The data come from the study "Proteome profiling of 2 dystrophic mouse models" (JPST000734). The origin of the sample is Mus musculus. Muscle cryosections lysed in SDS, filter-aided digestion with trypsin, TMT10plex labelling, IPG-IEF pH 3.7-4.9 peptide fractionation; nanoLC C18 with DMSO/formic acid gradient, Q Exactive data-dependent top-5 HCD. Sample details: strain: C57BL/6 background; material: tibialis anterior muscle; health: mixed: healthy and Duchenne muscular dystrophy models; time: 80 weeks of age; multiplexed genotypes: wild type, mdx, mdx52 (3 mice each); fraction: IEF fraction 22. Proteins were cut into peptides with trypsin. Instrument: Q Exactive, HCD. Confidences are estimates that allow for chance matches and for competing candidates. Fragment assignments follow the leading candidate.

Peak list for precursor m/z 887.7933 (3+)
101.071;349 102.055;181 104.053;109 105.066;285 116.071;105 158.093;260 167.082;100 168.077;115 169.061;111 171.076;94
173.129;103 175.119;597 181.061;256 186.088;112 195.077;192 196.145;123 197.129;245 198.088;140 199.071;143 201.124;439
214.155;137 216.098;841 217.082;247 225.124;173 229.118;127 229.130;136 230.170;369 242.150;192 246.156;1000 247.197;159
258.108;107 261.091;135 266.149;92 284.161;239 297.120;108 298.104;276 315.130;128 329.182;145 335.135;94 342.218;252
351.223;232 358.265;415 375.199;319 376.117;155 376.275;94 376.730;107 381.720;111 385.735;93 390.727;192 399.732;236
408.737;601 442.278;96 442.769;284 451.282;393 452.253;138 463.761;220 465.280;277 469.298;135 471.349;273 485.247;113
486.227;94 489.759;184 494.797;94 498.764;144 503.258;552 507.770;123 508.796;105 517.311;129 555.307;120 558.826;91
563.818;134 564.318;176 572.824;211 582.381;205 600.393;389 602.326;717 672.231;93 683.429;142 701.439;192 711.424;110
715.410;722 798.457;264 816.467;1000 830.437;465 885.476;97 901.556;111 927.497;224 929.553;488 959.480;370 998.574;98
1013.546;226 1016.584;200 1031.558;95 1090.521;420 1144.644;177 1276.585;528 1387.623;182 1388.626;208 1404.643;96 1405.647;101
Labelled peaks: 246.156 [y2] | 816.467 [b5] | 216.098 [internal SQ] | 715.410 [y6] | 602.326 [y5] | 408.737 [b5^2] | 175.119 [y1] | 503.258 [y4] | 1276.585 [y11] | 929.553 [b6] | 830.437 [y7] | 201.124 [internal IS] | 1090.521 [y9] | 600.393 [b3] | 959.480 [y8] | 230.170 [cleaved tag] | 101.071 [imm Q] | 375.199 [y3] | 465.280 [b6^2] | 471.349 [b2] | 798.457 [b5-H2O] | 158.093 [y1-NH3] | 342.218 [b4-H2O^2] | 217.082 [internal TD] | 399.732 [b5-H2O^2] | 351.223 [b4^2] | 572.824 [b8^2] | 1388.626 [y12-NH3 iso1] | 582.381 [b3-H2O] | 1016.584 [b7] | 242.150 [internal QI] | 701.439 [b4] | 1387.623 [y12-NH3] | 102.055 [imm E] | 1144.644 [b8] | 564.318 [b8-H2O^2 iso1] | 376.117 [internal MED] | 329.182 [internal ISQ] | 199.071 [internal TD-H2O] | 683.429 [b4-H2O] | 198.088 [internal SQ-H2O] | 214.155 [internal QI-CO] | 229.130 [y2-NH3] | 261.091 [internal EM] | 563.818 [b8-H2O^2] | 315.130 [internal QGE] | 229.118 [internal DI] | 485.247 [y4-H2O] | 186.088 [internal QG] | 901.556 [a6] | 104.053 [imm M] | 297.120 [internal QGE-H2O] | 258.108 [internal QE] | 508.796 [b7^2] | 173.129 [internal IS-CO] | 1405.647 [y12 iso1] | 998.574 [b7-H2O] | 1404.643 [y12] | 486.227 [y4-NH3]
Sequence: K[TMT6plex]LETDISQIQGEMEDIVQEAR [80%]; alternatively [TMT6plex]-KLETDISQIQGEMEDIVQEAR [15%]
The doubt is over which residue is modified.